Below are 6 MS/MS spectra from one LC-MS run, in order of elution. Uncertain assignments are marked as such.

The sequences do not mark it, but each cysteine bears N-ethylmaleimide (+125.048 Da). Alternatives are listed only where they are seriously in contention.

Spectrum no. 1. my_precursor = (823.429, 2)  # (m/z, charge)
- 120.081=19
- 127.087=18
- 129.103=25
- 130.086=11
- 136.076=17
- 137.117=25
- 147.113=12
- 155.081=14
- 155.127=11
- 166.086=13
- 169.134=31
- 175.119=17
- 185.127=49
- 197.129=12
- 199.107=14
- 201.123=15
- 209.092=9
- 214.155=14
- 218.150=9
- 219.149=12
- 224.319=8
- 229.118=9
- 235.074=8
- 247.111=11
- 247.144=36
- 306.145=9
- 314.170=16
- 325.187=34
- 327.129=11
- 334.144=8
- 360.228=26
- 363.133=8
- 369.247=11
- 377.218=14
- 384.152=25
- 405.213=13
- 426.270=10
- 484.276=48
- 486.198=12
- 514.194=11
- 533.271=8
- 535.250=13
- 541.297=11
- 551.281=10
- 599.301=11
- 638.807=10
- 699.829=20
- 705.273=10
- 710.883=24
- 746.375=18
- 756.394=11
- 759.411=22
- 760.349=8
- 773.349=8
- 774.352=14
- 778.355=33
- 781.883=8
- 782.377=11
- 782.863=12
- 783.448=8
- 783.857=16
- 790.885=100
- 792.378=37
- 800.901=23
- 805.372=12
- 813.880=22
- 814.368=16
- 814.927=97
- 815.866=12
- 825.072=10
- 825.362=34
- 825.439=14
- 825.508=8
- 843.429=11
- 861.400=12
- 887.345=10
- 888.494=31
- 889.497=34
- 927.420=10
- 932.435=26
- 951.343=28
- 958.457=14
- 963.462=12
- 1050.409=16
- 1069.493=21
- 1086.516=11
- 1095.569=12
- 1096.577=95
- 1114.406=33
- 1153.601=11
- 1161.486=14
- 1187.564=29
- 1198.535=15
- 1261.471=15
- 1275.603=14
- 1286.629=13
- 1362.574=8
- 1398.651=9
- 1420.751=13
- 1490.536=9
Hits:
1. FVIVTQN[Deamidated]SPQQGQAK | 0.90
Bond coverage: 9 of 14
Matched peaks:
mz,ion
147.113,y1
218.150,y2
756.394,y7
843.429,y8
958.457,y9
1086.516,y10
1187.564,y11
1286.629,y12
247.144,b2
360.228,b3
129.103,y1-H2O
130.086,y1-NH3
201.123,y2-NH3
1069.493,y10-NH3
535.250,y10-NH3++
219.149,a2
120.081,imm F

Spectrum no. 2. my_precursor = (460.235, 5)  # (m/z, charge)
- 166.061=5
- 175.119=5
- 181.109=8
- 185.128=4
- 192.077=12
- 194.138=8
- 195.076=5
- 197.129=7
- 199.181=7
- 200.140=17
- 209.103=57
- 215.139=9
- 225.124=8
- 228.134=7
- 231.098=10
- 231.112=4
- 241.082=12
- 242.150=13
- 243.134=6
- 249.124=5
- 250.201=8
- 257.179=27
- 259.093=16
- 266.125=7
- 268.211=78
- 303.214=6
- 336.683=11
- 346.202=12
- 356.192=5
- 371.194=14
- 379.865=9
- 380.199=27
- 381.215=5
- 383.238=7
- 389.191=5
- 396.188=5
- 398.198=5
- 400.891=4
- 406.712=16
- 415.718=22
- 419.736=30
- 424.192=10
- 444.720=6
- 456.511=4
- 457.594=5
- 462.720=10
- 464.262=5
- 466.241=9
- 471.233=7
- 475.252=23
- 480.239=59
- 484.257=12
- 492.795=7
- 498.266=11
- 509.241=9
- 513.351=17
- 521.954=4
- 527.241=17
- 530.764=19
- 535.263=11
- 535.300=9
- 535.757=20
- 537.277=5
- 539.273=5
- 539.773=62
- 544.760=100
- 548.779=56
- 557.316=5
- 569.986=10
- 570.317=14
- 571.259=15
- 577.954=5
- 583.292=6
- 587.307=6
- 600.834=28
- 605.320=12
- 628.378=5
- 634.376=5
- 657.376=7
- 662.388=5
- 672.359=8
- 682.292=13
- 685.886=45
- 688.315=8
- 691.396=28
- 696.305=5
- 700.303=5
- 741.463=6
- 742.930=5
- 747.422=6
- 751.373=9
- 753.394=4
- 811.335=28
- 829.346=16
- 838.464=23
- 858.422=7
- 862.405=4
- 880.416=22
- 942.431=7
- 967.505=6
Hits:
1. AHGIGVHSAEEIEEFGK[Label:13C(6)15N(2)]DDLK[Label:13C(6)15N(2)] | 0.99
Bond coverage: 16 of 20
Matched peaks:
mz,ion
268.211,y2
383.238,y3
498.266,y4
634.376,y5
691.396,y6
346.202,y6++
838.464,y7
419.736,y7++
967.505,y8
484.257,y8++
548.779,y9++
605.320,y10++
209.103,b2
266.125,b3
535.300,b6
672.359,b7
336.683,b7++
380.199,b8++
415.718,b9++
480.239,b10++
544.760,b11++
250.201,y2-H2O
475.252,y8-H2O++
539.773,y9-H2O++
371.194,b8-H2O++
406.712,b9-H2O++
471.233,b10-H2O++
535.757,b11-H2O++
181.109,a2
194.138,internal GK[Label:13C(6)15N(2)]
215.139,internal EI-CO
225.124,internal EI-H2O
228.134,internal GIG
231.098,internal EE-CO
241.082,internal EE-H2O
243.134,internal EI
259.093,internal EE
424.192,internal GK[Label:13C(6)15N(2)]DD

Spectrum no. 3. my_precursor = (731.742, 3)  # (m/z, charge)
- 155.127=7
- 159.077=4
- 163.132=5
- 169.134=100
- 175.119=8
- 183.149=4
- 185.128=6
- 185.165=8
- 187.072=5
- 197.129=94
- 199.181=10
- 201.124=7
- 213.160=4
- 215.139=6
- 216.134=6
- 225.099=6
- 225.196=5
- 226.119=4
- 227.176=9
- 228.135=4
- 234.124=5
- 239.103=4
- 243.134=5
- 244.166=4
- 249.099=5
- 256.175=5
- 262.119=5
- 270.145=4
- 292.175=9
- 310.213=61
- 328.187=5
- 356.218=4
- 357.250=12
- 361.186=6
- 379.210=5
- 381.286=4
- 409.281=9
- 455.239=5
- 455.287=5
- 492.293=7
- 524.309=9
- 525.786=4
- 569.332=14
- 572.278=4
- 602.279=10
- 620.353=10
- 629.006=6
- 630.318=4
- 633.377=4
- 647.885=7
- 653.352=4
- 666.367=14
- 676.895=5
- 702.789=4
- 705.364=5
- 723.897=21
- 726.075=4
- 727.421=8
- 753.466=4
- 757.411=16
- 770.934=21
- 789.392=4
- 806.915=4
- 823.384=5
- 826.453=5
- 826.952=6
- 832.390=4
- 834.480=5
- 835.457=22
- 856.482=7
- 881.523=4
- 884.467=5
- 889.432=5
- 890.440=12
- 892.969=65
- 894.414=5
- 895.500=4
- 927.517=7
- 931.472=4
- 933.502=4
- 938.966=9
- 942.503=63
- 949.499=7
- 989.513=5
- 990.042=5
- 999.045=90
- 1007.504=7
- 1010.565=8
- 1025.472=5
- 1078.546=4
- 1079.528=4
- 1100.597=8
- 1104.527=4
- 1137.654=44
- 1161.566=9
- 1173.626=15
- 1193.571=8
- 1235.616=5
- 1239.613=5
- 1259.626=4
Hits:
1. [Delta:H(2)C(2)]-AVLVDESTSKPLAVHQAFVR | 0.80
Matched peaks:
mz,ion
175.119,y1
492.293,y4
620.353,y5
757.411,y6
379.210,y6++
856.482,y7
927.517,y8
1137.654,y10
569.332,y10++
633.377,y11++
676.895,y12++
727.421,y13++
770.934,y14++
835.457,y15++
892.969,y16++
942.503,y17++
999.045,y18++
666.367,y18+++
197.129,b2
310.213,b3
409.281,b4
524.309,b5
653.352,b6
256.175,y2-H2O
826.453,y15-H2O++
933.502,y17-H2O++
990.042,y18-H2O++
169.134,a2
381.286,a4
185.128,internal LA
185.165,internal VL-CO
213.160,internal VL
216.134,internal SK
328.187,internal LVD
826.952,y15-H2O++ iso1

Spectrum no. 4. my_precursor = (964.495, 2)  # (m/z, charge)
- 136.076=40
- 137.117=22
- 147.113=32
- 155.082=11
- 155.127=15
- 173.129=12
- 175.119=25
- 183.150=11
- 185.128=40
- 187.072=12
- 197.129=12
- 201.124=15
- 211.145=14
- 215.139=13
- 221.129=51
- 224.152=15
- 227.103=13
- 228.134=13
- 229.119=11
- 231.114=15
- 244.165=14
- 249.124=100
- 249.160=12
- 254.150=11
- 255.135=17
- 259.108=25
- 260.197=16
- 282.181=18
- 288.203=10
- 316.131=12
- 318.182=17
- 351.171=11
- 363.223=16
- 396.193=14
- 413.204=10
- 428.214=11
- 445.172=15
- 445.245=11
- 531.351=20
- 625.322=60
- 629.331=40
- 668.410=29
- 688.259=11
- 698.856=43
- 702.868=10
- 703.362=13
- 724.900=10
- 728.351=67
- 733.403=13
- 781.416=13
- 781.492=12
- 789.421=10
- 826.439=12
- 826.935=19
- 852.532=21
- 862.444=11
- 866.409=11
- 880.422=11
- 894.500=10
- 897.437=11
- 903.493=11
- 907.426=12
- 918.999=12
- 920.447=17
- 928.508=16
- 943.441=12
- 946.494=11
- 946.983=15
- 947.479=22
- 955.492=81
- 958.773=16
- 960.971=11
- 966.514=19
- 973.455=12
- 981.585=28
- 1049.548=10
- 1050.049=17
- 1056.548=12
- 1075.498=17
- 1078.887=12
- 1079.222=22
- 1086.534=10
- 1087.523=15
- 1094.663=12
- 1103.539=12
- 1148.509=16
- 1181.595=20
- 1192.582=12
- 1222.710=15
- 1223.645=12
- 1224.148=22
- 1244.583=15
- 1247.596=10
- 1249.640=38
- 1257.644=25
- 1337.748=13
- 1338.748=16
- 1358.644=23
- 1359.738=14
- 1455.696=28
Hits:
1. [Acetyl]-SFGEQDQLEALHSLAIK | 0.85
Bond coverage: 12 of 16
Matched peaks:
mz,ion
147.113,y1
260.197,y2
531.351,y5
668.410,y6
781.492,y7
852.532,y8
981.585,y9
1094.663,y10
1222.710,y11
1337.748,y12
733.403,y13++
826.439,y15++
724.900,y13-NH3++
789.421,y14-NH3++
259.108,b2-H2O
316.131,b3-H2O
445.172,b4-H2O
688.259,b6-H2O
249.124,a2
955.492,parent-H2O++
826.935,y15++ iso1
1338.748,y12 iso1

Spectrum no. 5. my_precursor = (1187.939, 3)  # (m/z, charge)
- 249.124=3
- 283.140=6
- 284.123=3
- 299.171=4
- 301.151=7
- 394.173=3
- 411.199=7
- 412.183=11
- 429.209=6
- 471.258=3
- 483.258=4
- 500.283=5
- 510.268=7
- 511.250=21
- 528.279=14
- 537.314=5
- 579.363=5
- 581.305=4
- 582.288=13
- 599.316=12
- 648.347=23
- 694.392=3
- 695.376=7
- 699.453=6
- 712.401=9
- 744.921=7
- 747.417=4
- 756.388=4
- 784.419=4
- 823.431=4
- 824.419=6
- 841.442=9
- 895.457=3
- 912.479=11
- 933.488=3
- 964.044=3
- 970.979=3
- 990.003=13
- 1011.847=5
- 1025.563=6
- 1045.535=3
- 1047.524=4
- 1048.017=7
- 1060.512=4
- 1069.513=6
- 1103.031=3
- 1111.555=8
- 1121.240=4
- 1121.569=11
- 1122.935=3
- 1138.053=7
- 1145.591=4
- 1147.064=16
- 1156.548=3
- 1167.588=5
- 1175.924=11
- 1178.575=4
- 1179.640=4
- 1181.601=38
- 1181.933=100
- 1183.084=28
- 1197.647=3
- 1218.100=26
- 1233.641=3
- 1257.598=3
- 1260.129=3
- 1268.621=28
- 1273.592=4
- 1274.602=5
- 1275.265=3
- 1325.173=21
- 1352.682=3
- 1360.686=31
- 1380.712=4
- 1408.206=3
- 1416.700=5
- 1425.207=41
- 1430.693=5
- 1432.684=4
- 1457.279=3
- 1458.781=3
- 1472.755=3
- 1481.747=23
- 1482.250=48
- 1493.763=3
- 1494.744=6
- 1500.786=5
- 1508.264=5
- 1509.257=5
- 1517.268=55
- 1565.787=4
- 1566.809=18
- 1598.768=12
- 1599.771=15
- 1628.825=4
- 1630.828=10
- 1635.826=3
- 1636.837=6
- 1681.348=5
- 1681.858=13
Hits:
1. QATQVALEALTAAAQDNSSSDEKFRNDLLNIAR at M+1 | 0.99
Bond coverage: 17 of 32
Matched peaks:
mz,ion
699.453,y6
744.921,y12++
990.003,y17++
1047.524,y18++
1111.555,y19++
1147.064,y20++
1218.100,y22++
1268.621,y23++
1325.173,y24++
1360.686,y25++
1425.207,y26++
1481.747,y27++
1517.268,y28++
1566.809,y29++
1630.828,y30++
1681.348,y31++
1121.240,y31+++
301.151,b3
429.209,b4
528.279,b5
599.316,b6
712.401,b7
841.442,b8
912.479,b9
1025.563,b10
1197.647,b12
1103.031,y19-NH3++
1138.053,y20-H2O++
1416.700,y26-NH3++
1472.755,y27-H2O++
1508.264,y28-H2O++
283.140,b3-H2O
284.123,b3-NH3
411.199,b4-H2O
412.183,b4-NH3
510.268,b5-H2O
511.250,b5-NH3
581.305,b6-H2O
582.288,b6-NH3
694.392,b7-H2O
695.376,b7-NH3
823.431,b8-H2O
824.419,b8-NH3
895.457,b9-NH3
1179.640,b12-H2O
1565.787,b16-NH3
1156.548,b23-H2O++
500.283,a5
1181.601,parent-H2O+++
1181.933,parent-NH3+++
299.171,internal QVA
1048.017,y18++ iso1
1121.569,y31+++ iso1
1482.250,y27++ iso1
1681.858,y31++ iso1

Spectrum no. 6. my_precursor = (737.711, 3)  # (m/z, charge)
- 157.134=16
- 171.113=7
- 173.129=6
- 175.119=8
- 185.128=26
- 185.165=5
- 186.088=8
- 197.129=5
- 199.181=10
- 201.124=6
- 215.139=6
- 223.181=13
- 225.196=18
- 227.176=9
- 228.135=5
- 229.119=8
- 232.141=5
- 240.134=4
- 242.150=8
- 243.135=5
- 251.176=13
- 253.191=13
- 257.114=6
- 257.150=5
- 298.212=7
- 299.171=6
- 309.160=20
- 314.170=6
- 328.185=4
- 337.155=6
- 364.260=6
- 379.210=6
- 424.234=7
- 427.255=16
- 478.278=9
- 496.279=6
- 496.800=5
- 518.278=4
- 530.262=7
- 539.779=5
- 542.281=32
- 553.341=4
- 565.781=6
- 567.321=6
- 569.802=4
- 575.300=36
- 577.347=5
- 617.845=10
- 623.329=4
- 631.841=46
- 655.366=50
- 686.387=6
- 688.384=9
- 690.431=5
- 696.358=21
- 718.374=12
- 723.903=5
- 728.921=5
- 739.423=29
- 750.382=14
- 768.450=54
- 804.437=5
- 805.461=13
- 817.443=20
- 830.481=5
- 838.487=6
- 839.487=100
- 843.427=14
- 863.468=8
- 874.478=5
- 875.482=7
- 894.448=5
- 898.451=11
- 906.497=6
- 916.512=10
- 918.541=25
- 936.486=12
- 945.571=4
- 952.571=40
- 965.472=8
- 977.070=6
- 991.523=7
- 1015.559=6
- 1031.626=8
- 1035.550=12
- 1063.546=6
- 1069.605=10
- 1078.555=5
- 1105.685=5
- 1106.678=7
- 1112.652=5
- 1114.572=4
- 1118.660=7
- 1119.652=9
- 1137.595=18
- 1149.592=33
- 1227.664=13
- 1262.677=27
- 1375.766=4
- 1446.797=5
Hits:
1. [Delta:H(2)C(2)]-IIGADAEFFSAM[Oxidation]VVDAAQSVK | 0.40
Matched peaks:
mz,ion
718.374,y7
817.443,y8
916.512,y9
1063.546,y10
253.191,b2
496.279,b5
696.358,b7
843.427,b8
225.196,a2

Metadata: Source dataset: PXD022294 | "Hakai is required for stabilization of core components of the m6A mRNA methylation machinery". The analysed material came from Drosophila melanogaster. Sample details: strain: S2R+; material: cells; silac mix: Hakai knockdown (heavy) vs lacZ control knockdown (light), forward. For digestion, trypsin was used. Instrument: Q Exactive Plus; fragmentation: HCD.